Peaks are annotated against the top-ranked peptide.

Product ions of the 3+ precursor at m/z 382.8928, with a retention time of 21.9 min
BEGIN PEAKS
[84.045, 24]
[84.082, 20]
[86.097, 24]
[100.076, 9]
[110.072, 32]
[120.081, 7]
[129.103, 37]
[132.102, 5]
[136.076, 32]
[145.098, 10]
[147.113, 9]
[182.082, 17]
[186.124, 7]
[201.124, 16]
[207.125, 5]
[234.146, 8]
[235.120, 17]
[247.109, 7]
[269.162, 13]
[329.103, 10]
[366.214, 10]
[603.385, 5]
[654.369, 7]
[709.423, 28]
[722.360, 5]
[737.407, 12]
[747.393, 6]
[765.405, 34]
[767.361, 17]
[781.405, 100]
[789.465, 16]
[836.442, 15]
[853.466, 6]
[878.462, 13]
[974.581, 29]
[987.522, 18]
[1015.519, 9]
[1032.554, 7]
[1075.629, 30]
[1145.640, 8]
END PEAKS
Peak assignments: [(84.045, "immonium Q-17"), (84.082, "immonium K-17"), (86.097, "immonium L/I"), (129.103, "y1-18"), (145.098, "a2"), (147.113, "y1"), (234.146, "y2"), (603.385, "y5"), (654.369, "b6-18"), (789.465, "y6"), (974.581, "y8"), (1075.629, "y9")]
Top hit: ATGKWKQISK (confidence 99%)
Modifications: none
Error: +0.8 ppm
Share of listed intensity explained: 32%
Source protein: Inositol-pentakisphosphate 2-kinase (IPPK, Q9H8X2)
Protein's organism: Homo sapiens
Neutral mass: 1145.657 Da
Stretches of unproven order: G3-K4, K6-I8
Probable second peptide in the scan: RPRQQDPHL (3+), giving y1 132.102, y2 269.162, y3 366.214, b6 781.405, b7 878.462, b8 1015.519

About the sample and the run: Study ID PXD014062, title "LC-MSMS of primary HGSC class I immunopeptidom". Derived from Homo sapiens. Protease treatment was omitted before the peptides were measured. What were the spectra measured on? Q Exactive HF.